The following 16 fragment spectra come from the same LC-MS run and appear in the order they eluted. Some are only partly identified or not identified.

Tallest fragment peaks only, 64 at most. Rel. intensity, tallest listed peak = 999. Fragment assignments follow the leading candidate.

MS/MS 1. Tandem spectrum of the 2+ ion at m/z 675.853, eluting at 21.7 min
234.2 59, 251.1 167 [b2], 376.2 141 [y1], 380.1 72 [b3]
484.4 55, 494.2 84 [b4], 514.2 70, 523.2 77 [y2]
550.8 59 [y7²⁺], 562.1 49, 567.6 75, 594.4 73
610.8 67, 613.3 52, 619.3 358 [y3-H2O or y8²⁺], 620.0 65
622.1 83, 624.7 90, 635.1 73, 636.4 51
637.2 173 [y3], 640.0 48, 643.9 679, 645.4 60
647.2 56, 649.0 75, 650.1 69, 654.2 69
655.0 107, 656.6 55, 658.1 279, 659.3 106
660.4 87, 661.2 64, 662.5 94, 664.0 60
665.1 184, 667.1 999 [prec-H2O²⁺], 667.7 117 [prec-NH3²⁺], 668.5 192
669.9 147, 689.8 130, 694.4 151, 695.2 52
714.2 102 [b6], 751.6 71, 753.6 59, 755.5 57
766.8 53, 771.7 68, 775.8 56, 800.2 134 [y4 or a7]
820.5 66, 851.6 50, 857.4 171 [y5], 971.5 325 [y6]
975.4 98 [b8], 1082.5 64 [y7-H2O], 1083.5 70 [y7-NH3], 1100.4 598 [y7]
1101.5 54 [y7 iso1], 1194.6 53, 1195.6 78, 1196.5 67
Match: IHENGYNFK[+229.1629]
Probability correct: 99%
Modified residues: a TMT 6/10/11-plex tag on K9 | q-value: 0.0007 | Order not fixed by the main ion series: I1-H2, G5-Y6

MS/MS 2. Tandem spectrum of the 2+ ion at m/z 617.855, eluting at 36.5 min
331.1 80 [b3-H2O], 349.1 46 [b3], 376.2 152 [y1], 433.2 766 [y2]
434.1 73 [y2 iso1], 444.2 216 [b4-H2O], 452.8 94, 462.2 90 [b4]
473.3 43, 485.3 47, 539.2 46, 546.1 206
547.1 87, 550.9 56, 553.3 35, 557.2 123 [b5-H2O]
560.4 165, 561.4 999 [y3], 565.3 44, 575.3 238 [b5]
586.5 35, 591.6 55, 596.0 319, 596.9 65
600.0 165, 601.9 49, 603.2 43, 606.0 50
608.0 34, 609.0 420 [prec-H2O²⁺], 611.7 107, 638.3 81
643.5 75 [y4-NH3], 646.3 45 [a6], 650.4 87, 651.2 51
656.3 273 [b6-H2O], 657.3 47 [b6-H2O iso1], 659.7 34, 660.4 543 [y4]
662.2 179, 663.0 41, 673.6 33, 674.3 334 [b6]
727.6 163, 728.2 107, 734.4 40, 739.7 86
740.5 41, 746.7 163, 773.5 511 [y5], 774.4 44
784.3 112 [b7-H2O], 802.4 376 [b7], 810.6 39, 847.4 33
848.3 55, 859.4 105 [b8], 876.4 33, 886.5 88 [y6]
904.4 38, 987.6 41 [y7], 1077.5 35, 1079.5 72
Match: C[+57.0215]STILVQGK[+229.1629]
Probability correct: 99%
Modified residues: carbamidomethylation on C1 and a TMT 6/10/11-plex tag on K9 | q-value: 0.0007 | Order not fixed by the main ion series: C1-S2

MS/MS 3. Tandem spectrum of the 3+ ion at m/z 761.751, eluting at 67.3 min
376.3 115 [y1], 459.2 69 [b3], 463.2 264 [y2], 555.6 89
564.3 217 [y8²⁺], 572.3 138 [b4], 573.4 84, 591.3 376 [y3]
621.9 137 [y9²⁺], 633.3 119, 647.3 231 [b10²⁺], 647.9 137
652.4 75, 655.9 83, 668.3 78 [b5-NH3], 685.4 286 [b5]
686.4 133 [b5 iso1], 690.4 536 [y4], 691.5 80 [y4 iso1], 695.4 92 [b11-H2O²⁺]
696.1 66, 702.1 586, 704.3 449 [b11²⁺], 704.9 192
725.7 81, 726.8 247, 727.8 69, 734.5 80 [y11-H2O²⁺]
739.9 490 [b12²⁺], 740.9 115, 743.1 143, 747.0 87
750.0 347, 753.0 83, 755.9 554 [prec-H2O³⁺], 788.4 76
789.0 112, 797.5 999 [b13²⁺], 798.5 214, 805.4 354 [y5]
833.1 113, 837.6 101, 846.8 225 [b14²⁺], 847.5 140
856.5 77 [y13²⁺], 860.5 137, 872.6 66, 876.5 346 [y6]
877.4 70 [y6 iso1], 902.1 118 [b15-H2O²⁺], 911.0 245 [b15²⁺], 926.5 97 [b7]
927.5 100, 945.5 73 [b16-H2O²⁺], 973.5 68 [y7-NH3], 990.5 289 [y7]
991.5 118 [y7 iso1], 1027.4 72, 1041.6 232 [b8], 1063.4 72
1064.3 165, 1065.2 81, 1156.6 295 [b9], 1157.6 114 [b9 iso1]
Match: [+229.1629]-SAALLLQN[+0.9840]DHNADVQSK[+229.1629]
Probability correct: 75%
Runners-up: [+229.1629]-SAALLLQ[+0.9840]NDHNADVQSK[+229.1629], probability 25%
Same sequence; the site is what is uncertain.

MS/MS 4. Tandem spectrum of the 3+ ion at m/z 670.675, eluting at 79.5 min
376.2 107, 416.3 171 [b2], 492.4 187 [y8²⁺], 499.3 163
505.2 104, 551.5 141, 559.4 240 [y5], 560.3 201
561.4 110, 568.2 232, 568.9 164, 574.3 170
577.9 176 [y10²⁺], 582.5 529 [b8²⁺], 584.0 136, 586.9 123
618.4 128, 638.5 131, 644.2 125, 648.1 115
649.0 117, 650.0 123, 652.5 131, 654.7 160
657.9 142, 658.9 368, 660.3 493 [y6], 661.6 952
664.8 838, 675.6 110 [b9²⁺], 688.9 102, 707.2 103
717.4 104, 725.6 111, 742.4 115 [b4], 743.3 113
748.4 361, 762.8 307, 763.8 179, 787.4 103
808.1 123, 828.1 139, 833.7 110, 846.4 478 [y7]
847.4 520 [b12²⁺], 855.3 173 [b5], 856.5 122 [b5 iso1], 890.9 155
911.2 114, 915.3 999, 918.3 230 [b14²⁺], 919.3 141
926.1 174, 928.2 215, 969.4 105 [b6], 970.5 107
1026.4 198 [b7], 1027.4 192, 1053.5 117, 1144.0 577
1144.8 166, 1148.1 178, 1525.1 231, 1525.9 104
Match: [+229.1629]-GEYYLNGHWTIEAAR picked at isotope +1
Probability correct: 90%
Runners-up: [+229.1629]-GEYYLN[+0.9840]GHWTIEAAR, probability 10%
Deamidation and a 13C precursor both add about 1 Da.
Modified residues: a TMT 6/10/11-plex tag on the N-terminus | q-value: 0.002 | Order not fixed by the main ion series: G1-E2, I11-E12

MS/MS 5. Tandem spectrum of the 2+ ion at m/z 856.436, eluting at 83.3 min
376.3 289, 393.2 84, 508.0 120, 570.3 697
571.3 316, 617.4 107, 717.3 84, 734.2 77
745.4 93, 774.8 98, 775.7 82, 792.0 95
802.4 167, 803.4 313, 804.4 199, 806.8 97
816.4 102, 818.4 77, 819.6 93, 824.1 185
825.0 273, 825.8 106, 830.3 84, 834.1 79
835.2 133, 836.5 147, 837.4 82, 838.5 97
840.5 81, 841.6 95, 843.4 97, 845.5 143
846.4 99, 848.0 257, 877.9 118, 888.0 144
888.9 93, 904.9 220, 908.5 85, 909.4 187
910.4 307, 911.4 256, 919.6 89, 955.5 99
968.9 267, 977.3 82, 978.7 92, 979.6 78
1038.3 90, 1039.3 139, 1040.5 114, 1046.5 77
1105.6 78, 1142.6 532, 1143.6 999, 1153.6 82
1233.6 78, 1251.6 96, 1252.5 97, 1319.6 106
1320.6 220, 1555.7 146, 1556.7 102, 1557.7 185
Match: no reliable match

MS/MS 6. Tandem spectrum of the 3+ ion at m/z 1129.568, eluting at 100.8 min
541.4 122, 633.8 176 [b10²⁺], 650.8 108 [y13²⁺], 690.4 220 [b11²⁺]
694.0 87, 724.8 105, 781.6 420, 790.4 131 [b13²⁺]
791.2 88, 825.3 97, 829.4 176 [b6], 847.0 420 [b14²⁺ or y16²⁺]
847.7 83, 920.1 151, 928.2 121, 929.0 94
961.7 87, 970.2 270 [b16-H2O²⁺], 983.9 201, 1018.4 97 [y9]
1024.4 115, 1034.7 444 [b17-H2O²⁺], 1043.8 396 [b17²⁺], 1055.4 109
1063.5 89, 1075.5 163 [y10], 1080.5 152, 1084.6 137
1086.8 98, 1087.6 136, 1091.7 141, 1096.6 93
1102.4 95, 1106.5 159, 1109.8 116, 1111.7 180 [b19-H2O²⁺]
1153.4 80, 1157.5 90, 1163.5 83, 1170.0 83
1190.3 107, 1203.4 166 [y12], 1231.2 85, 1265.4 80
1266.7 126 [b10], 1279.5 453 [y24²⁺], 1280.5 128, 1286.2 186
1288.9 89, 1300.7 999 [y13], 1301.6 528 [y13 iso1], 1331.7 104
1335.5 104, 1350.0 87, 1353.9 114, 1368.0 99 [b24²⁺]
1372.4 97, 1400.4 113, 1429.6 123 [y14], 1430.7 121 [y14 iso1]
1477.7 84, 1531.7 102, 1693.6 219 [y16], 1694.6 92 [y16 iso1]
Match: [+229.1629]-LSGVQDGHQDISLLYTEPGAGQTHTAASFR picked at isotope +1
Probability correct: 90%
Modified residues: a TMT 6/10/11-plex tag on the N-terminus | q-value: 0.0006 | Order not fixed by the main ion series: L1-D6, G7-D10, S12-L13, Y15-T16, G19-A20, Q22-H24, T25-R30

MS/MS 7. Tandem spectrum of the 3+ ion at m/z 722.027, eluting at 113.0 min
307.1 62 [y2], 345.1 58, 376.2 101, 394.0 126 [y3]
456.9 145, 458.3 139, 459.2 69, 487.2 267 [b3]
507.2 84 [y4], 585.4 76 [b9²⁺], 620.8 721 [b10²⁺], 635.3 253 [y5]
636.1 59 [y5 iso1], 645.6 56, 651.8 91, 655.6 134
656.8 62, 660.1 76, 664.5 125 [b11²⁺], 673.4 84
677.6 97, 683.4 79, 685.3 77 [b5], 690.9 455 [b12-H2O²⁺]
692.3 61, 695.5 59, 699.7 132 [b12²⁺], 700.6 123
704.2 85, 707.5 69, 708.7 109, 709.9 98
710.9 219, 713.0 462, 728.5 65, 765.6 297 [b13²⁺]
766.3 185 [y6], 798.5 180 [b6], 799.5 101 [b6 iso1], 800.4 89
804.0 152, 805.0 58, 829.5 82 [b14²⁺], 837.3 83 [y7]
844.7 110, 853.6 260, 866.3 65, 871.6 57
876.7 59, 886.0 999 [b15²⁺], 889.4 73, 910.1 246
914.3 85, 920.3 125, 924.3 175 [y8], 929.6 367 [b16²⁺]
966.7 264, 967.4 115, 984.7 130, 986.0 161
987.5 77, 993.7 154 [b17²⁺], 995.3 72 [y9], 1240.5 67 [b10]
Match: [+229.1629]-ASVPTIQDQASAMQLSQC[+57.0215]
Probability correct: 90%
Modified residues: a TMT 6/10/11-plex tag on the N-terminus and carbamidomethylation on C18 | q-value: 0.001 | Order not fixed by the main ion series: A1-V3, P4-T5, Q7-Q9

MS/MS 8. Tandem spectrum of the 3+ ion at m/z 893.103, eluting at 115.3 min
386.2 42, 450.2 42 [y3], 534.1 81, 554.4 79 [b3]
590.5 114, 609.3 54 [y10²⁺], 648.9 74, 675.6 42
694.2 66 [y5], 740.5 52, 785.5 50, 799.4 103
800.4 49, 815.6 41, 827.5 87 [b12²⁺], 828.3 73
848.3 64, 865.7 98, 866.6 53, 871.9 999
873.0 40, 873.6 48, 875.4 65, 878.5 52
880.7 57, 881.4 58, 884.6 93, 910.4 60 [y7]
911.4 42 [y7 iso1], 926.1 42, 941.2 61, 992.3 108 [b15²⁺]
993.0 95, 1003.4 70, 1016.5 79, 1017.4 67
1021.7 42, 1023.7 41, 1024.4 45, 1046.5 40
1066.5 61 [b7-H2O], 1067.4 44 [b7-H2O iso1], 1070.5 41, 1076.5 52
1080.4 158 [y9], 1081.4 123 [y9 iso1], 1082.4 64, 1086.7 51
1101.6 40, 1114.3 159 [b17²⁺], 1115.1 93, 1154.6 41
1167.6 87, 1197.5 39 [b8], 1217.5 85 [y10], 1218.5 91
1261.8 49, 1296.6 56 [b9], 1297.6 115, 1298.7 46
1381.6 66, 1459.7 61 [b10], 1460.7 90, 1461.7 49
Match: [+229.1629]-NPIWNETLVYHGITDEDM[+15.9949]QR picked at isotope +1
Probability correct: 85%
Modified residues: a TMT 6/10/11-plex tag on the N-terminus and oxidation on M18 | Order not fixed by the main ion series: N1-I3, W4-L8, T14-D15, E16-D17, M18-R20

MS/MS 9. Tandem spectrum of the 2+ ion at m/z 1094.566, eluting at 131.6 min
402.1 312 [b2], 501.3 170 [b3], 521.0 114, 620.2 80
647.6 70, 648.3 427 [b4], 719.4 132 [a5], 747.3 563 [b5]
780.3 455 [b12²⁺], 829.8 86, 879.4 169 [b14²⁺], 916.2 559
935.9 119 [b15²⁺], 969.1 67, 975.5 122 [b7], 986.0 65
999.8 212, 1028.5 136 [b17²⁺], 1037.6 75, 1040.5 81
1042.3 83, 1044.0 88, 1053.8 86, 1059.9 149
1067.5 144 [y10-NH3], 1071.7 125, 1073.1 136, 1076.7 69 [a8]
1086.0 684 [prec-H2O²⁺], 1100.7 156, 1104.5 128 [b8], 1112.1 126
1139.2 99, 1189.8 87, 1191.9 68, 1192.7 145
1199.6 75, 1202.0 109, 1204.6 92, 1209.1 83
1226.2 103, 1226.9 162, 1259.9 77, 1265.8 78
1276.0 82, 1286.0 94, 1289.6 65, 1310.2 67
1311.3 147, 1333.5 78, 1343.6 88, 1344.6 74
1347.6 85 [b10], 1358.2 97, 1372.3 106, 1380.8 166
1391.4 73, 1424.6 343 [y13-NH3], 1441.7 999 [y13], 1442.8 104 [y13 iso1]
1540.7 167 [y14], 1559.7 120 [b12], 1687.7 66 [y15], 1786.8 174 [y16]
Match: [+229.1629]-GDVFVPMESRPDVVLQGN
Probability correct: 99%
Modified residues: a TMT 6/10/11-plex tag on the N-terminus | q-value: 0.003 | Order not fixed by the main ion series: G1-D2, P6-M7, S9-R10, P11-D12, Q16-G17

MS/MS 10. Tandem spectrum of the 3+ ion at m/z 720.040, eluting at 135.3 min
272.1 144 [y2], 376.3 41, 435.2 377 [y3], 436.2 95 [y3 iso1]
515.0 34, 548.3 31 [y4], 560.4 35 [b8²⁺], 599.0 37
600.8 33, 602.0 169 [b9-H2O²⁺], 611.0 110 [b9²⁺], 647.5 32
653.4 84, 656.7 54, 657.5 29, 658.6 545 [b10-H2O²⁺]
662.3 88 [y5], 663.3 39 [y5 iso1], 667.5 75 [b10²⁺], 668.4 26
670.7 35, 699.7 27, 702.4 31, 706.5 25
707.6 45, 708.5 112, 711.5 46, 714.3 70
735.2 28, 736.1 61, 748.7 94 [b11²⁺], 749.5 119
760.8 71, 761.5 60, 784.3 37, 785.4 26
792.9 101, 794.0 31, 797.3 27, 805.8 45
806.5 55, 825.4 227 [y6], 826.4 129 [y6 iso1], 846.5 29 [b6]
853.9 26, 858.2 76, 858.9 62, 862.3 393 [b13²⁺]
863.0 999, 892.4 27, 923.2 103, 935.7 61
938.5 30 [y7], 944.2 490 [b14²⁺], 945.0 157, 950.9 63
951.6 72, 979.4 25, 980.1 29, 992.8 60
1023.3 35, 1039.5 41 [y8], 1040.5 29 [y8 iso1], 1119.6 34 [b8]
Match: [+229.1629]-AVTDTEC[+57.0215]LTLYNIYPR
Probability correct: 90%
Modified residues: a TMT 6/10/11-plex tag on the N-terminus and carbamidomethylation on C7 | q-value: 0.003 | Order not fixed by the main ion series: A1-E6, C7-L8, P15-R16

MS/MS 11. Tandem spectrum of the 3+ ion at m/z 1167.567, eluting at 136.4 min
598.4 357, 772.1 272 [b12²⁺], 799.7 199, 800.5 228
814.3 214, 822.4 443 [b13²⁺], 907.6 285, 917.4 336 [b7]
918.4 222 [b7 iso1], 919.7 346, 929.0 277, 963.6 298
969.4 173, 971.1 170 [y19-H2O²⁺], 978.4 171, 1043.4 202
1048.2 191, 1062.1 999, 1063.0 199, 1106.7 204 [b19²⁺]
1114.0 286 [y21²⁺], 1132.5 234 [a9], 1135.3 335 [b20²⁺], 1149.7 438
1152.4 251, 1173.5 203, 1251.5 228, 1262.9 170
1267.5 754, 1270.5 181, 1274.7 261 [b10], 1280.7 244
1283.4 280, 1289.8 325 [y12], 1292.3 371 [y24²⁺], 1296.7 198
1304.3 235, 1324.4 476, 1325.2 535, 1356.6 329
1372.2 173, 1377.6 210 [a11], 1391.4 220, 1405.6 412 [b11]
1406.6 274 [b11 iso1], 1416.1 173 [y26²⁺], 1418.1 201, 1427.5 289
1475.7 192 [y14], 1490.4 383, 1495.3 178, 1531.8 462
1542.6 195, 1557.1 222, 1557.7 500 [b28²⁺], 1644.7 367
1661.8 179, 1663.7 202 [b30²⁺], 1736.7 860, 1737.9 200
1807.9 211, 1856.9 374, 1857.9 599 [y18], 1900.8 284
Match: [+229.1629]-AVLASMDNENMHTPDIGGQ[+0.9840]GTTSEAIQDVIR
Probability correct: 20%
Runners-up: [+229.1629]-AVLASMDNENMHTPDIGGQGTTSEAIQDVIR picked at isotope +1, probability 10%; [+229.1629]-AVLASMDNEN[+0.9840]MHTPDIGGQGTTSEAIQDVIR, probability 10%; [+229.1629]-AVLASMDN[+0.9840]ENMHTPDIGGQGTTSEAIQDVIR, probability 5%

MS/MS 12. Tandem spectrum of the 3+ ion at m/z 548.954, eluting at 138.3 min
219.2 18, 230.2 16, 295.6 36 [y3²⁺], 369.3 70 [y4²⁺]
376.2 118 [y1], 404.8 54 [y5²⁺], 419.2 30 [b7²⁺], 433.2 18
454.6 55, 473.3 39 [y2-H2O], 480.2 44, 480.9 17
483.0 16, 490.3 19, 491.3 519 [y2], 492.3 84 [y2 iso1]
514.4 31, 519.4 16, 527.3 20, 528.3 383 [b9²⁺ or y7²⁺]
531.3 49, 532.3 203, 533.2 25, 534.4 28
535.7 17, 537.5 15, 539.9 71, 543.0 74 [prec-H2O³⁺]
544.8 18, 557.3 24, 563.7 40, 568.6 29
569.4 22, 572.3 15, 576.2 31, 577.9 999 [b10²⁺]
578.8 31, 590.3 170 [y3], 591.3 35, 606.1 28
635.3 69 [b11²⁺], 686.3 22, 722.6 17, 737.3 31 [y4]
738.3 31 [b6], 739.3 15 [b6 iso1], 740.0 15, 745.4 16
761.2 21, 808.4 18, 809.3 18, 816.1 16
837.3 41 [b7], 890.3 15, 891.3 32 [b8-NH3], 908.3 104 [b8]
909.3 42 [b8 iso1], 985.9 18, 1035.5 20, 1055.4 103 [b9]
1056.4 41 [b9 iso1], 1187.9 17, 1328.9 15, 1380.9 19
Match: TVM[+15.9949]ENFVAFVDK[+229.1629]
Probability correct: 99%
Modified residues: oxidation on M3 and a TMT 6/10/11-plex tag on K12 | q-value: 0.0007 | Order not fixed by the main ion series: T1-F6

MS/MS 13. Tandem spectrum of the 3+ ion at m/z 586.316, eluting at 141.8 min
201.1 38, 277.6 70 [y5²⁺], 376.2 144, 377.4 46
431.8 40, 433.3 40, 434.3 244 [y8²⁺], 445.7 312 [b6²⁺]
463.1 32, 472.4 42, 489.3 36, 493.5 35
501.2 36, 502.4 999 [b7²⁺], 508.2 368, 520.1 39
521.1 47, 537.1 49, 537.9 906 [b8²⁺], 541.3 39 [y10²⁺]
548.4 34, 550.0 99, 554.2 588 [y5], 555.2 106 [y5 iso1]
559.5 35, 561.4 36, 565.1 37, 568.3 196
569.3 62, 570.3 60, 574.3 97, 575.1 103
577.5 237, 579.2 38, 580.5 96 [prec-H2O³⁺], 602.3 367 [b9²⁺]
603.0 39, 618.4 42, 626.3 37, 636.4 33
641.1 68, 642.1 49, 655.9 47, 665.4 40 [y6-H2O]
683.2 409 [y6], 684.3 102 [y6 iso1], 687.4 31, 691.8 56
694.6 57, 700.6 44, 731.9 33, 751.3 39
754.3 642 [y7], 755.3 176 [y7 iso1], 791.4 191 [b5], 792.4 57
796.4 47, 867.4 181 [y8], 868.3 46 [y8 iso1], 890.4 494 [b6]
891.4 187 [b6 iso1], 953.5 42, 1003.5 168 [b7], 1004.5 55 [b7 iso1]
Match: [+229.1629]-LGFEDVIAEPVTTH
Probability correct: 90%
Modified residues: a TMT 6/10/11-plex tag on the N-terminus | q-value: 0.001 | Order not fixed by the main ion series: L1-E4, P10-H14

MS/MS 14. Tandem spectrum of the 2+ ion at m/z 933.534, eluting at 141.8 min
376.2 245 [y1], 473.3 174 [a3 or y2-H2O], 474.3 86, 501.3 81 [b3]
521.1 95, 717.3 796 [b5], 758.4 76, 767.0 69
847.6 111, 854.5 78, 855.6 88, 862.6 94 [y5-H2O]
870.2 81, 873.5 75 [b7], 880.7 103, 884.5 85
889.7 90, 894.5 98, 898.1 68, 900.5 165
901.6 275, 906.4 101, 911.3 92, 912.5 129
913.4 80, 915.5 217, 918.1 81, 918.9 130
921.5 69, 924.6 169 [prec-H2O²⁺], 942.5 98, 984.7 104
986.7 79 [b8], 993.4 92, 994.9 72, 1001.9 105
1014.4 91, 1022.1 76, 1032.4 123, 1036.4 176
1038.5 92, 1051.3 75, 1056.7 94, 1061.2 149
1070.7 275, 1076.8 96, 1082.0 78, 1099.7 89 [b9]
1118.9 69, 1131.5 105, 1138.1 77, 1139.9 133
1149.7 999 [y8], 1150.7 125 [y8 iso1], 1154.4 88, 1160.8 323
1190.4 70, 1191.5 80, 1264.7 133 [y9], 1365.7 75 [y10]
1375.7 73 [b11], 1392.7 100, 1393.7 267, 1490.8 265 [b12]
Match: [+229.1629]-EAATN[+0.9840]GVLLYLDK[+229.1629]
Probability correct: 98%
Modified residues: a TMT 6/10/11-plex tag on the N-terminus, deamidation on N5 and a TMT 6/10/11-plex tag on K13 | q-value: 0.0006 | Order not fixed by the main ion series: E1-A3, G6-V7, Y10-L11

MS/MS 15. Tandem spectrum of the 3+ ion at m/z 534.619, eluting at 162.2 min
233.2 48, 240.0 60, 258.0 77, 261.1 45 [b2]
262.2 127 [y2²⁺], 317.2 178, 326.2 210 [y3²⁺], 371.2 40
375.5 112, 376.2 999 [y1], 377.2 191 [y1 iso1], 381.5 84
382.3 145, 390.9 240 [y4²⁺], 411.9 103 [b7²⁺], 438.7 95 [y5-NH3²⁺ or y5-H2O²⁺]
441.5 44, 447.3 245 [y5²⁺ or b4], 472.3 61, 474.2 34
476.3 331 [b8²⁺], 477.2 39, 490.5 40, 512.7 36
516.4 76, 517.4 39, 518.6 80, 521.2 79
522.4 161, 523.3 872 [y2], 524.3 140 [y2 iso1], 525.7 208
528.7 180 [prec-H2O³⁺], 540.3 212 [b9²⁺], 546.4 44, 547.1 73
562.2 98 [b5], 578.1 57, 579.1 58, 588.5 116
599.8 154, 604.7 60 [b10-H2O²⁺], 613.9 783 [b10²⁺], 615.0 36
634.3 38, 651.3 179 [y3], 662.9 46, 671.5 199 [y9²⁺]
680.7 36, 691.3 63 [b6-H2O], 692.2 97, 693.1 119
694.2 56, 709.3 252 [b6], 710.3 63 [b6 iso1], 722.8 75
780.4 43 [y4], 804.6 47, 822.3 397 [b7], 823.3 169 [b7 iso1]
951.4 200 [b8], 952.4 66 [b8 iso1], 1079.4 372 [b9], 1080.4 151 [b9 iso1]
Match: IFGEDFIEQFK[+229.1629]
Probability correct: 99%
Modified residues: a TMT 6/10/11-plex tag on K11 | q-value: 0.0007 | Order not fixed by the main ion series: I1-F2, G3-D5

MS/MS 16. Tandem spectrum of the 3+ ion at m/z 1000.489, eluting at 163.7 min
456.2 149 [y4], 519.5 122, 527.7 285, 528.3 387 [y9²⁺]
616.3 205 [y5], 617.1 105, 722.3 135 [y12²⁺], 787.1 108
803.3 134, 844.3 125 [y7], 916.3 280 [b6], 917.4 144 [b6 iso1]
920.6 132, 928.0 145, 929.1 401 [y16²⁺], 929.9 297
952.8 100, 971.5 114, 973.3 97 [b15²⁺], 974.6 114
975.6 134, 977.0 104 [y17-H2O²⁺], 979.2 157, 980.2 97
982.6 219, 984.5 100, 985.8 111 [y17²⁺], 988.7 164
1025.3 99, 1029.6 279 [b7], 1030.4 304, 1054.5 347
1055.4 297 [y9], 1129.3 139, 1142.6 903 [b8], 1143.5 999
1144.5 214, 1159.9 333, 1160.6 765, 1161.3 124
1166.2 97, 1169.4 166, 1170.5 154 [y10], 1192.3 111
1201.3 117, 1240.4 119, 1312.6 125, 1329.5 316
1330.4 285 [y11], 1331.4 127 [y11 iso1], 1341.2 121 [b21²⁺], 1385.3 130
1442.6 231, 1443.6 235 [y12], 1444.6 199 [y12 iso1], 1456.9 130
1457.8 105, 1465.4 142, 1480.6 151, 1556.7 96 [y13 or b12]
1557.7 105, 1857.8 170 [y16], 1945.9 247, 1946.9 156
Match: [+229.1629]-GIEEEEILPGFILC[+57.0215]DPNN[+0.9840]LC[+57.0215]HSGR
Probability correct: 35%
Runners-up: [+229.1629]-GIEEEEILPGFILC[+57.0215]DPN[+0.9840]NLC[+57.0215]HSGR, probability 10%
Same sequence; the site is what is uncertain.

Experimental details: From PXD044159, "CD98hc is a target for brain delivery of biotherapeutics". The sample is from Homo sapiens. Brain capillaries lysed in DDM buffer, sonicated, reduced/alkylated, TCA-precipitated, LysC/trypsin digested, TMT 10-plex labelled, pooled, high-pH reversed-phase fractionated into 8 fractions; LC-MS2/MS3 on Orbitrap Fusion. The protein sample was treated with trypsin for digestion. Acquisition: CID on Orbitrap Fusion. Fragment masses are of low resolution, good to about 0.5 m/z.